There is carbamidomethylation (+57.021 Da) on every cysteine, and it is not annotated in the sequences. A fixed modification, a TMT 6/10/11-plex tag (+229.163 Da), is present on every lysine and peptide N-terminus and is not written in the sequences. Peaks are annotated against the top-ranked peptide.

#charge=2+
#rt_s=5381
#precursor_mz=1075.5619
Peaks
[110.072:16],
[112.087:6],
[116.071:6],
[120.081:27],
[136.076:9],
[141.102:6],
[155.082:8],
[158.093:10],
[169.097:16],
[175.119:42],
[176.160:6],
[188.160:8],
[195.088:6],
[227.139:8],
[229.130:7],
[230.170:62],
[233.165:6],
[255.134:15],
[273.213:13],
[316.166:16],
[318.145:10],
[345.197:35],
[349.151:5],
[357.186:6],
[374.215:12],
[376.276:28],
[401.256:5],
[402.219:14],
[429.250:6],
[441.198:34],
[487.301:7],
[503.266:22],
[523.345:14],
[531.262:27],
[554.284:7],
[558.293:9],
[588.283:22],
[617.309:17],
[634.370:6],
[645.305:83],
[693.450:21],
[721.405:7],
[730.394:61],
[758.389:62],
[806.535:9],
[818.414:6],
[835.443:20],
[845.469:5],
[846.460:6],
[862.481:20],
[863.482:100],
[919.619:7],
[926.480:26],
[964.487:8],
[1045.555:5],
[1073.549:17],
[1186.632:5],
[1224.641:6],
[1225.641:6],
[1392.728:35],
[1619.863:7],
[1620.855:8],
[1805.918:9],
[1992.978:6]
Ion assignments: 175.119 [y1 +R] | 374.215 [y4 +GAA] | 487.301 [y5 +I] | 634.370 [y6 +F] | 721.405 [y7 +S] | 835.443 [y8 +N] | 964.487 [y9 +E] | 1224.641 [y11 +FL] | 1392.728 [y13 +PA] | 1619.863 [y16 +GGL] | 1805.918 [y18 +GE] | 345.197 [b1 +D] | 402.219 [b2 +G] | 531.262 [b3 +E] | 588.283 [b4 +G] | 645.305 [b5 +G] | 758.389 [b6 +L] | 926.480 [b8 +PA] | 1073.549 [b9 +F] | 1186.632 [b10 +L] | 158.093 [y1-NH3] | 229.130 [y2-NH3] | 357.186 [y4-NH3] | 818.414 [y8-NH3] | 503.266 [a3] | 617.309 [a5] | 730.394 [a6] | 1045.555 [a9] | 141.102 [PA-CO internal] | 169.097 [PA internal] | 316.166 [PAF internal] | 349.151 [NSF internal] | 429.250 [LPAF internal] | 558.293 [PAFLE internal] | 112.087 [imm R-NH3] | 120.081 [imm F] | 230.170 [tag ion] | 1225.641 [y11 isotope] | 1620.855 [y16 isotope]
Top hit: DGEGGLPAFLENSFIGAAR, probability 0.99
Elemental formula: C93[13C]4H149N24[15N]O30
Monoisotopic mass: 2149.1007 Da
Share of listed intensity explained: 67%
From protein: U8 snoRNA-decapping enzyme (Nudt16, Q6P3D0)

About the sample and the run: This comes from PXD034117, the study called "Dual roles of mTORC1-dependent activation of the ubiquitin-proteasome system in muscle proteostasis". The sample originates from Mus musculus. Protein cleavage by trypsin. Mass spectrometer used: Q Exactive HF.